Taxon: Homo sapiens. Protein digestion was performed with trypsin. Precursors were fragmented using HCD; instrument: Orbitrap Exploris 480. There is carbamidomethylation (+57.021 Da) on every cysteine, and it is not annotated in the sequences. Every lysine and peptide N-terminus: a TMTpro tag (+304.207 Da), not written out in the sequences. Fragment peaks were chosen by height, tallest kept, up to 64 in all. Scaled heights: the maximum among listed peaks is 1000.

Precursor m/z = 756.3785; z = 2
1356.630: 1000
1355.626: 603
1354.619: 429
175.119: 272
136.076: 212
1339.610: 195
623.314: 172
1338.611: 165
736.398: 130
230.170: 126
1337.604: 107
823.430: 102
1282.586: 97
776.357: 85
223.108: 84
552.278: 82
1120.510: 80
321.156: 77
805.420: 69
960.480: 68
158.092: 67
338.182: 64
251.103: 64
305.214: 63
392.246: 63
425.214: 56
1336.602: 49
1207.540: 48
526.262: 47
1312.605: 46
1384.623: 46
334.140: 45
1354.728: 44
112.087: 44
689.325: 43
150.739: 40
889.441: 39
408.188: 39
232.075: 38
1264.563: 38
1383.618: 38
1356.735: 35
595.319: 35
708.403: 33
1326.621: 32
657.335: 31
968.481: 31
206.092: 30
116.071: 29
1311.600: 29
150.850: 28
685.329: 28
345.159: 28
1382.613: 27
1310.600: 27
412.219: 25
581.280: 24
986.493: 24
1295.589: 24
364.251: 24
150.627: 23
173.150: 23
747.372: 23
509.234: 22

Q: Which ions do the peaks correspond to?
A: 175.12: y1+ +R, 338.18: y2+ +Y, 425.21: y3+ +S, 526.26: y4+ +T, 689.33: y5+ +Y, 776.36: y6+ +S, 889.44: y7+ +I, 960.48: y8+ +A, 1120.51: y9+ +C, 392.25: b1+ +S, 552.28: b2+ +C, 623.31: b3+ +A, 736.40: b4+ +I, 823.43: b5+ +S, 986.49: b6+ +Y, 158.09: y1-NH3+, 321.16: y2-NH3+, 408.19: y3-NH3+, 509.23: y4-NH3+, 805.42: b5-H2O+, 968.48: b6-H2O+, 364.25: a1+, 595.32: a3+, 708.40: a4+, 747.37: precursor-H2O++, 345.16: internal CAI, 112.09: immonium R-NH3, 136.08: immonium Y, 305.21: whole tag

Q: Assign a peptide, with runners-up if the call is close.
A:
1. SCAISYTSYR [99%]

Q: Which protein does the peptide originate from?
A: Lanosterol synthase (LSS, P48449), residues 699 to 708.

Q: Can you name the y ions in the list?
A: y1, y2, y3, y4, y5, y6, y7, y8 and y9.

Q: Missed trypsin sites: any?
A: No, none.